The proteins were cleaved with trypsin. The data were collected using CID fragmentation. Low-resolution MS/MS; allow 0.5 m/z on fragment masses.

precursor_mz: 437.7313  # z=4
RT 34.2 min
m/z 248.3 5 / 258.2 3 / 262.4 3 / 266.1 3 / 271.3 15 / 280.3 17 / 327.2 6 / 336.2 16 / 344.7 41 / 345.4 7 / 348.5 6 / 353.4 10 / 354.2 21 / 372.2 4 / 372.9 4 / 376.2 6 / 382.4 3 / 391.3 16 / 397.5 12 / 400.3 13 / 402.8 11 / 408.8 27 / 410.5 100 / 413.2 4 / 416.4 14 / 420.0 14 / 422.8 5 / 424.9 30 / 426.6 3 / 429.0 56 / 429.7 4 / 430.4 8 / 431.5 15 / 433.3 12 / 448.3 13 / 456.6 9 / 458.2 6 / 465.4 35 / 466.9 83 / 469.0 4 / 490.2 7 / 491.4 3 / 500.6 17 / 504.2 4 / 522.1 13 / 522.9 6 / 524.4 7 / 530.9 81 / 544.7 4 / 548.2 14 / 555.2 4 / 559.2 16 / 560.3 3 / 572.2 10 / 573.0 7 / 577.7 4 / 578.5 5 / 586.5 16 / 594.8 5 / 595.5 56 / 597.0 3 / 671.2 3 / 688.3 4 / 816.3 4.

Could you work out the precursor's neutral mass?
It is 1746.896 Da, since (m/z − 1.00728) × 4 gives that value.

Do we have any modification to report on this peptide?
Yes. Modification entry: a TMT 6/10/11-plex tag on the N-terminus.

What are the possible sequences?
[TMT6plex]-NSQEQLLDAAHHR
Probability: 95%

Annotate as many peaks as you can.
y7^2+ 410.5
y8^2+ +L 466.9
y9^2+ +Q 530.9
y10^2+ +E 595.5
b2 +[TMT6plex]-NS 431.5
b6^2+ 465.4
b6-H2O^2+ 456.6
b7^2+ or y9-H2O^2+ 522.1

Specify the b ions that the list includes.
b2 and b6.